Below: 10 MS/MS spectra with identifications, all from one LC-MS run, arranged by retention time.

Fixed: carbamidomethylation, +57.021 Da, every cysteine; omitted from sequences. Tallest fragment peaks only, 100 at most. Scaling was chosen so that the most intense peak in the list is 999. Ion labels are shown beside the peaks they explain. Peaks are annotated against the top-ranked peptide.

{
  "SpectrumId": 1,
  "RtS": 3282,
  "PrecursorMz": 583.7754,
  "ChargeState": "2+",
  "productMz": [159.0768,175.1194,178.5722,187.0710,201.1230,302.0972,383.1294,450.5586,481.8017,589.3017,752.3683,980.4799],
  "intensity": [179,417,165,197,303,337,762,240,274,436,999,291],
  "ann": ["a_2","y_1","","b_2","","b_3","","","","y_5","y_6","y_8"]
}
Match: GEDIYNNVSR - 99%
PTMs: none | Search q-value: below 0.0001

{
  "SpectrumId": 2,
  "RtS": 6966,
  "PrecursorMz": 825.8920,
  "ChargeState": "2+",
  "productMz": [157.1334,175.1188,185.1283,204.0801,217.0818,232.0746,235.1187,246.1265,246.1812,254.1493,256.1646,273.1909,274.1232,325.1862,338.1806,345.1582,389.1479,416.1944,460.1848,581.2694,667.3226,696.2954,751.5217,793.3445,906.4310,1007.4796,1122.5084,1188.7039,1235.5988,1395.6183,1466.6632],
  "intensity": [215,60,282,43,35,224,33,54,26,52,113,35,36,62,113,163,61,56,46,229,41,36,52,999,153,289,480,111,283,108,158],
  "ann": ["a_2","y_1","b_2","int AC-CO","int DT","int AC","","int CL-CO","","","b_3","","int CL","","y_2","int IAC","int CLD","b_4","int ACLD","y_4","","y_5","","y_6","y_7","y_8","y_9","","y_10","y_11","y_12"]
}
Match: AIACLDTLPDNEYR - 99%
PTMs: only the fixed ones | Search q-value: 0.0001

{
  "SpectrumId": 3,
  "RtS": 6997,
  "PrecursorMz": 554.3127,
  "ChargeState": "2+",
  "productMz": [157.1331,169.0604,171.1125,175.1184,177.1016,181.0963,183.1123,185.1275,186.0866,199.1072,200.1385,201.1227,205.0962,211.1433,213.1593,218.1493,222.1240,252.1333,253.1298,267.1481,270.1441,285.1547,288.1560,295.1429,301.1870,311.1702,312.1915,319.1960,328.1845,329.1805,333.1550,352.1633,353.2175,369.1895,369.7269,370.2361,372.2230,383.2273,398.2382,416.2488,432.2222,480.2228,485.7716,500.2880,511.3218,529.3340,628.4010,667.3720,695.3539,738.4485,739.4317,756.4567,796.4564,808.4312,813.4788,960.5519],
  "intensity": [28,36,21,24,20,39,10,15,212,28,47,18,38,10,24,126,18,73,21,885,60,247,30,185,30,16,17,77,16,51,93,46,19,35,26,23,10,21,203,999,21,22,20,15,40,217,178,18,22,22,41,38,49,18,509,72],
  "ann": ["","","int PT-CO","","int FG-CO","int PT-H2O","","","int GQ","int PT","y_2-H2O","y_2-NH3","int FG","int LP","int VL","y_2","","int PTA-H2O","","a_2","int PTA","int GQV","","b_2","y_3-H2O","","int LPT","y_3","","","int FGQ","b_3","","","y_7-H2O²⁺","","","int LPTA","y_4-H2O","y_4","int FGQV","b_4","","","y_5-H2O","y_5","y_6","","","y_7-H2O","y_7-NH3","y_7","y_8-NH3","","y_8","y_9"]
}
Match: FFGQVLPTAK - 99%
PTMs: none | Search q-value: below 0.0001

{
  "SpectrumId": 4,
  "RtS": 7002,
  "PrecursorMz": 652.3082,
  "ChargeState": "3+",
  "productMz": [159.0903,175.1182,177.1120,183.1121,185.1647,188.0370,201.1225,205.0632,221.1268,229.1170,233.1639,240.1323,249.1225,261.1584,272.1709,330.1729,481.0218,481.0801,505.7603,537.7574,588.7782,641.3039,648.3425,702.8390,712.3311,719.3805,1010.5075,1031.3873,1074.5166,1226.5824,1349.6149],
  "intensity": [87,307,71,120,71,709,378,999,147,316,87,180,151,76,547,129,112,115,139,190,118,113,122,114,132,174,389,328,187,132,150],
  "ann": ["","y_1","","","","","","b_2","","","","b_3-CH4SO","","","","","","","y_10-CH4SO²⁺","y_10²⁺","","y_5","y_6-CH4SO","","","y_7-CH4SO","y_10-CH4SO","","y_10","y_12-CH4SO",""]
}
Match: GM[+15.9949]VTFLDTPGHAAFTAM[+15.9949]R - 90%
PTMs: oxidation on M2 and oxidation on M17 | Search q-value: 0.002

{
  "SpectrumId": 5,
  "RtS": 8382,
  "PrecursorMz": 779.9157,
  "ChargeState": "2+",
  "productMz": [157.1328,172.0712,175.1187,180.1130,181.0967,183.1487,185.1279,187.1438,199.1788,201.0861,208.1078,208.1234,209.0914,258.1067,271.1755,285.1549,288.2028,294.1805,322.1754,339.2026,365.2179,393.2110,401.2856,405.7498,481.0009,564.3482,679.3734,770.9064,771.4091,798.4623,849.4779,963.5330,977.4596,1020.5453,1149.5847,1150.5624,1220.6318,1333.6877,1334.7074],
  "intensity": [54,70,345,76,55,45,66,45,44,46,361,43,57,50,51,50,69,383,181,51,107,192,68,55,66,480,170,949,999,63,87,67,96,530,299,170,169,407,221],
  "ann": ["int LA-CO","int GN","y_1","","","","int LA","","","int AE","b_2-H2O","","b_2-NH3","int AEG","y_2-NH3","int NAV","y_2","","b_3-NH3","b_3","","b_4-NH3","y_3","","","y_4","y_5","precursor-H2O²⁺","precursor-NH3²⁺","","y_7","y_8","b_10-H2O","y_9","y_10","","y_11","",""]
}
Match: QPLAEGNAVDYLIR - 99%
PTMs: none | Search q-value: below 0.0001

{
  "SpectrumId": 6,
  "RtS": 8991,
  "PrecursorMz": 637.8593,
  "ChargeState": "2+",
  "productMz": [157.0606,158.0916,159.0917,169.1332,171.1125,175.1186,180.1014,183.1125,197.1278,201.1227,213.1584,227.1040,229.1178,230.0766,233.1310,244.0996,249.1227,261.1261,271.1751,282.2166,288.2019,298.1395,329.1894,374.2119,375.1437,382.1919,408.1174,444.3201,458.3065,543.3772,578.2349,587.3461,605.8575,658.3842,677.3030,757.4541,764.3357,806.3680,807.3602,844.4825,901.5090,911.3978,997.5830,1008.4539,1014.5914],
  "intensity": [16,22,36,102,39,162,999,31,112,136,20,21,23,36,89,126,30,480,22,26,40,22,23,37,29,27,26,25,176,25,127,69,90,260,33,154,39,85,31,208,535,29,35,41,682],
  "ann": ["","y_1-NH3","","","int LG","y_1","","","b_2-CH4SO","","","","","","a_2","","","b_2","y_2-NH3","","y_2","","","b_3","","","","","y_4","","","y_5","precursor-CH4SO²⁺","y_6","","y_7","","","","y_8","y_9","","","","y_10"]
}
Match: LM[+15.9949]LGSVAEGLIR - 99%
PTMs: oxidation on M2 | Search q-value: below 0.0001

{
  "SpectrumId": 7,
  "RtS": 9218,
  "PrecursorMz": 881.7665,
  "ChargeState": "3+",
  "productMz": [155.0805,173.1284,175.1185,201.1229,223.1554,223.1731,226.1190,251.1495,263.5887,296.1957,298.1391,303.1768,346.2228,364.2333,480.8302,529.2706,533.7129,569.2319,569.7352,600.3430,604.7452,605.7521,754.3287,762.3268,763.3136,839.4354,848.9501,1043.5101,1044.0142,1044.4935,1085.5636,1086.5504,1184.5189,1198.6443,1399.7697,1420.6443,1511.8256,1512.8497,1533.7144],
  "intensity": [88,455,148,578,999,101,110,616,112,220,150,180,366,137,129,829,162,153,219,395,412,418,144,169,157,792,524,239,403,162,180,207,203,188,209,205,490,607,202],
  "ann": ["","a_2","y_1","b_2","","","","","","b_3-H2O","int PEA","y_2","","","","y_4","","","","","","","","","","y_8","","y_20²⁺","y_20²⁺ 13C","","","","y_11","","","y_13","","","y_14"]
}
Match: LSLEDGPEAVVLHVDDDGPGVPEQR - 90%
PTMs: none | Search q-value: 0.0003

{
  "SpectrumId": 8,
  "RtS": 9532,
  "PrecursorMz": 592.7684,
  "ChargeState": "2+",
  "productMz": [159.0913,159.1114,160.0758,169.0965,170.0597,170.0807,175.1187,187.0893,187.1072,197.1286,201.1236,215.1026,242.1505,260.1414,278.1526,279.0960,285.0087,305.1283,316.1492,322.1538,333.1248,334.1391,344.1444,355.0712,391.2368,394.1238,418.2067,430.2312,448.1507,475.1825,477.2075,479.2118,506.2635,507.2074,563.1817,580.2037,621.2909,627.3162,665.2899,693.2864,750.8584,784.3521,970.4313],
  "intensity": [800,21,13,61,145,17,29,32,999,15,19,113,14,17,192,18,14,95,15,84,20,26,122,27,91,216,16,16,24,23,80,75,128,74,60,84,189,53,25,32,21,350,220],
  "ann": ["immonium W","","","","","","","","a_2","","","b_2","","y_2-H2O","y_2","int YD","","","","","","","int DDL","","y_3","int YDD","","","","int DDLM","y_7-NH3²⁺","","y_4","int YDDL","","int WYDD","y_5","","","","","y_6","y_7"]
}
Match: DVWYDDLMK - 99%
PTMs: none | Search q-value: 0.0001

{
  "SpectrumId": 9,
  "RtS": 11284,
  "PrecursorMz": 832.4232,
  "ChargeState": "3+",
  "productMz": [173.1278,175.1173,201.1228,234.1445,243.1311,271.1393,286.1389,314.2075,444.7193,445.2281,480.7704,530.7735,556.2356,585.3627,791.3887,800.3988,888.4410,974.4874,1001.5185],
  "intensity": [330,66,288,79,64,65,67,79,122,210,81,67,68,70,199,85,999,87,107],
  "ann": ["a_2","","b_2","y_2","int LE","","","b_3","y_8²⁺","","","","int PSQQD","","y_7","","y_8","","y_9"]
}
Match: SILEGILLDTM[+15.9949]YEIPSQQDVSK - 90%
PTMs: oxidation on M11 | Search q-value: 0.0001

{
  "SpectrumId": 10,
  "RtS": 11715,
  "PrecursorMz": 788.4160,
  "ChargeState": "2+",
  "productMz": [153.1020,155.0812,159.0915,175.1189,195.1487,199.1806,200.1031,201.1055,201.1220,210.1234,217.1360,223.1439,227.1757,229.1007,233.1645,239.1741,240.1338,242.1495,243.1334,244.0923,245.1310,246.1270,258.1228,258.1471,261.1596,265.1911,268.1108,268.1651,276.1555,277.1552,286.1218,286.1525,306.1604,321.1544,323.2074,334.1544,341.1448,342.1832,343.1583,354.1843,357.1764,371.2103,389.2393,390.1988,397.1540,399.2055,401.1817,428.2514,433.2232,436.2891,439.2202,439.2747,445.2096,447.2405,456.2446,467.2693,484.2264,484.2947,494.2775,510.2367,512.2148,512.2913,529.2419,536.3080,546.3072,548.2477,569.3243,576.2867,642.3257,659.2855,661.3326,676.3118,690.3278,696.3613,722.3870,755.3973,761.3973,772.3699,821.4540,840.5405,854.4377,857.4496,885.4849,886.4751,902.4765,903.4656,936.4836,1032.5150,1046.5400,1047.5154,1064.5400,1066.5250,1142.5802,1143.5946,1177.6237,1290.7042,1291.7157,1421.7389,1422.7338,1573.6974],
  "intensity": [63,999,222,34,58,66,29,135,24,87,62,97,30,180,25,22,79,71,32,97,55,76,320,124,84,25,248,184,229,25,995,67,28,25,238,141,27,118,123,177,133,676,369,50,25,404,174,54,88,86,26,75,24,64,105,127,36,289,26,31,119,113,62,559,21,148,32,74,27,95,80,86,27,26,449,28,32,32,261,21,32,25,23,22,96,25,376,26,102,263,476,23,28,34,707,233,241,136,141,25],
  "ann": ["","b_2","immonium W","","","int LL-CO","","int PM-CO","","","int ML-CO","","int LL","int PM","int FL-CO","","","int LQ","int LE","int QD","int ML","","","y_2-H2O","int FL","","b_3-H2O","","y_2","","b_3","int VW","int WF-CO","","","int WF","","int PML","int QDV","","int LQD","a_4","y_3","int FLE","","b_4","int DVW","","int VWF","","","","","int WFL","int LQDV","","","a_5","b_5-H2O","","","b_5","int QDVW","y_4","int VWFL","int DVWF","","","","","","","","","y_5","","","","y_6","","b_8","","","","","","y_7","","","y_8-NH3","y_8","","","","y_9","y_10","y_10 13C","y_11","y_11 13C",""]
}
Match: GPMLLQDVWFLEK - 99%
PTMs: none | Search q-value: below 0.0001

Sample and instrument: Derived from Pseudomonas aeruginosa PAO1. Proteomic study of how zinc availability affects Pseudomonas aeruginosa, comparing cultures grown in M9 minimal medium with or without 14.2 µM added Zn2+. Strain MPAO1 and a cntM knockout unable to make the zinc-complexing metabolite pseudopaline were used, with biological triplicates analysed by both DDA and DIA. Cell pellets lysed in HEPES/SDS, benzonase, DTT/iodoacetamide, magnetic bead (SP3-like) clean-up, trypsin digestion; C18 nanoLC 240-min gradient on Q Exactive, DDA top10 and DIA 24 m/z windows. The sample: material: cells; medium: M9 minimal medium; time: 16 h (mid-log phase). The proteins underwent trypsin digestion. Mass spectrometer: Q Exactive.